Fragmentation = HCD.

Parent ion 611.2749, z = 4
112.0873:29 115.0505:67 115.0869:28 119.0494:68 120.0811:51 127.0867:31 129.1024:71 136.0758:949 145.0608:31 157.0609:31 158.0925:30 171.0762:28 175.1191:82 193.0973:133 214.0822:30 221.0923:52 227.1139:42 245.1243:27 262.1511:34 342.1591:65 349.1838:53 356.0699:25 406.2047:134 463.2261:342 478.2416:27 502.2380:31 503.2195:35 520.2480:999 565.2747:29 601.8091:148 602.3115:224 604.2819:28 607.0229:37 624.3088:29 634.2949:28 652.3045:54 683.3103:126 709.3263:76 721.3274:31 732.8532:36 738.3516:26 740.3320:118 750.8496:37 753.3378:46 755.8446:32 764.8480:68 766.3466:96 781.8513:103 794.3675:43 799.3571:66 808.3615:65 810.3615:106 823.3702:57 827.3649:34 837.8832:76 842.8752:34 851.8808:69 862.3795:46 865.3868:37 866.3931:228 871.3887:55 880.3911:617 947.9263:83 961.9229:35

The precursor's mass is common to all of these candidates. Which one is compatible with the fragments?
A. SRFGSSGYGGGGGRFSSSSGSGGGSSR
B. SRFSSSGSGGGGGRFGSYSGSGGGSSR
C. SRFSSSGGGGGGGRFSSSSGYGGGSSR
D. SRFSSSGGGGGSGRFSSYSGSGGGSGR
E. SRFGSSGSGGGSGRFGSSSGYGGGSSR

Candidate C: SRFSSSGGGGGGGRFSSSSGYGGGSSR.

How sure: high
Explained peaks: 520.2480 is y6, 136.0758 is immonium Y, 880.3911 is b10, 463.2261 is y5, 406.2047 is y4, 193.0973 is internal-GY-CO, 683.3103 is y7, 740.3320 is y8, 810.3615 is y18++, 781.8513 is y17++, 766.3466 is b8, 175.1191 is y1, 709.3263 is b7, 851.8808 is b19++, 764.8480 is b17++, 115.0505 is internal-GG, 799.3571 is b18-H2O++, 808.3615 is b18++, 342.1591 is y7++, 823.3702 is b9, 871.3887 is b20-H2O++, 652.3045 is b6, 349.1838 is y3, 221.0923 is internal-GY, 120.0811 is immonium F, 753.3378 is y16++, 862.3795 is b10-H2O, 227.1139 is b2-NH3, 607.0229 is precursor-NH3++++, 503.2195 is y6-NH3, 961.9229 is b21++, 262.1511 is y2, 842.8752 is b19-H2O++, 827.3649 is y9, 755.8446 is b17-H2O++, 721.3274 is b16++, 145.0608 is internal-SG, 502.2380 is y6-H2O, 158.0925 is y1-NH3, 565.2747 is b5, 112.0873 is immonium R-NH3, 624.3088 is a6, 604.2819 is b14++, 634.2949 is b6-H2O, 478.2416 is b4, 245.1243 is y2-NH3, 738.3516 is a8